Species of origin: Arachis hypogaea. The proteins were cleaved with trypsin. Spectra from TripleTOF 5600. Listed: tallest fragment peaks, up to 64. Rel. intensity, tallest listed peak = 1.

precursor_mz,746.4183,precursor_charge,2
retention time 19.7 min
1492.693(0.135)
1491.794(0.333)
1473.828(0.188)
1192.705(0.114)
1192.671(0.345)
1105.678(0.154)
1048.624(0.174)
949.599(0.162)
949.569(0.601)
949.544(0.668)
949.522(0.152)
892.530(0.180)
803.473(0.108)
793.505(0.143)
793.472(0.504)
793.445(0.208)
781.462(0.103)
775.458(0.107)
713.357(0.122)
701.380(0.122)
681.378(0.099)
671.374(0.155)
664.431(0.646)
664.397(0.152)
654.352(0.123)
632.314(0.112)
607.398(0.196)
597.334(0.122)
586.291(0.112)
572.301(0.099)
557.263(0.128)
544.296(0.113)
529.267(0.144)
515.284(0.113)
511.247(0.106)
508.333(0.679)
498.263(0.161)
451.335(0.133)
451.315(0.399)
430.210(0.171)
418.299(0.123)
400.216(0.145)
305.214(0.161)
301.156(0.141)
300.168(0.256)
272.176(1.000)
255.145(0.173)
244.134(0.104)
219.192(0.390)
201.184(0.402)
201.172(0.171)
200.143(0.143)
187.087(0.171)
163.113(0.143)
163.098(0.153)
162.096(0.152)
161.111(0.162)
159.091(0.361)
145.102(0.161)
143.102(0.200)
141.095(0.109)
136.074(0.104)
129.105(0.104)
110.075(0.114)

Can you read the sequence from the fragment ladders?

Charge 2+ and m/z 746.4183 put the neutral mass of the precursor at 1490.822 Da.

Starting from water plus a proton (19.018), the y series reads from the C-terminus:
y1 451.315: +432.297 = K(+304.21)
y2 508.333: +57.018 = G
y3 607.398: +99.065 = V
y4 664.431: +57.033 = G
y5 793.472: +129.041 = E
y6 892.530: +99.058 = V
y7 949.569: +57.039 = G
y8 1048.624: +99.055 = V
y10 1192.671: +144.047 = a gap, perhaps G + S
Gap between the last y ion and the whole peptide (MH+): 299.16 = a gap, perhaps L/I + W

The steps fix [gap 299.16][gap 144.047]VGVEGVGK[iTRAQ8plex], where a mass stands for residues that they leave open.

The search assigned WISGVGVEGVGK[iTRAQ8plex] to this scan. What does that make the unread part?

WI weighs 299.163, for the gap of 299.16.
SG weighs 144.053, for the gap of 144.047.
The peptide's calculated mass is 1490.840 Da.

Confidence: 99%
Fragment assignments:
ion	m/z
a2	272.176
y2	508.333
y4	664.431
y7	949.569
y5	793.472
y1	451.315
imm(W)	159.091
y10	1192.671
b2	300.168
y3	607.398
y6	892.530
y8	1048.624
y5-H2O	775.458
b7-H2O	681.378